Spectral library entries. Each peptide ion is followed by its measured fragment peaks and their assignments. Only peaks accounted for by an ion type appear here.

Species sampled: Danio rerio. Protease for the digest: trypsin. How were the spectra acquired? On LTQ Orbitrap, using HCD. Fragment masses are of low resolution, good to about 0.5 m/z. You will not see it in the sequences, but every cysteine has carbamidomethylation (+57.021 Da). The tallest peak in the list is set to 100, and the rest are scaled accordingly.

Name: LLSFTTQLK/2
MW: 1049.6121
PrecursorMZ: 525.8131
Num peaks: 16
129.13 5 y1-H2O
147.12 8 y1
199.18 75 a2
227.19 28 b2
314.24 4 b3
489.20 13 y4
490.01 4 y4 M+1
590.42 19 y5
737.49 12 y6
806.43 5 y7-H2O
807.43 5 y7-NH3
824.43 100 y7
825.42 37 y7 M+1
919.50 2 y8-H2O
937.51 13 y8
938.49 7 y8 M+1
How sure: high

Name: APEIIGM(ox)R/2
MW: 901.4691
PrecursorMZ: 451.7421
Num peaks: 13
141.14 89 a2
169.06 71 b2
175.16 58 y1
298.19 44 b3
379.19 73 y3
492.25 88 y4
605.30 100 y5
606.21 32 y5 M+1
710.26 21 b7-H2O
734.35 73 y6
735.37 32 y6 M+1
831.45 13 y7
832.36 9 y7 M+1
How sure: high